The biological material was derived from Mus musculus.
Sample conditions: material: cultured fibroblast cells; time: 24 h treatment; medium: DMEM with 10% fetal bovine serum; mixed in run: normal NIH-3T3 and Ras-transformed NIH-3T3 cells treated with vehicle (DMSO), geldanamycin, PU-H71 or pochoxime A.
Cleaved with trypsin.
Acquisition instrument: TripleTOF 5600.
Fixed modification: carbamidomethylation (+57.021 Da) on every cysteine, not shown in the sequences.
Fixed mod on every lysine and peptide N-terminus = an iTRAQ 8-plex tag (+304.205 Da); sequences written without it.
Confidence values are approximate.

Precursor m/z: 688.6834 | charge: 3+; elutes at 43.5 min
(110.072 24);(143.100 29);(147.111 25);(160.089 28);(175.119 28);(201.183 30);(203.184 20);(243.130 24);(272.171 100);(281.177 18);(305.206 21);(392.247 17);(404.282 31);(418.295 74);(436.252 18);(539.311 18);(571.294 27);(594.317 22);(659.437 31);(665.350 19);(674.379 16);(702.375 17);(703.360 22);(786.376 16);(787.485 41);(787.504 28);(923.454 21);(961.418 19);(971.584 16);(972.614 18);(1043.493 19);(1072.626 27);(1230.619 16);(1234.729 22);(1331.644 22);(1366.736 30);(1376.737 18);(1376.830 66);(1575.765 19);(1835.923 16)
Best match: SMAASGNLGHTPFLDEL, 90%
Formula: C83[13C]7H142N23[15N]O29S; Monoisotopic mass: 2063.0300 Da; Explained intensity: 20%; Cleavages seen: 7 of 16; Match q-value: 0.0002; From protein: Cytochrome b-c1 complex subunit 2, mitochondrial (Uqcrc2, Q9DB77); Location: 437-453; Protein's organism: Mus musculus; Neutral mass: 2063.028 Da; Stretches of unproven order: M2-A3, S5-N7, L8-H10, P12-F13, L14-L17
Annotated peaks:
ion	m/z
imm. H	110.07
y2-H2O	243.13
b1	392.25
y10 2+	571.29
b3	594.32
b4	665.35
b7	923.45
b10	1230.62
b11	1331.64
b13	1575.77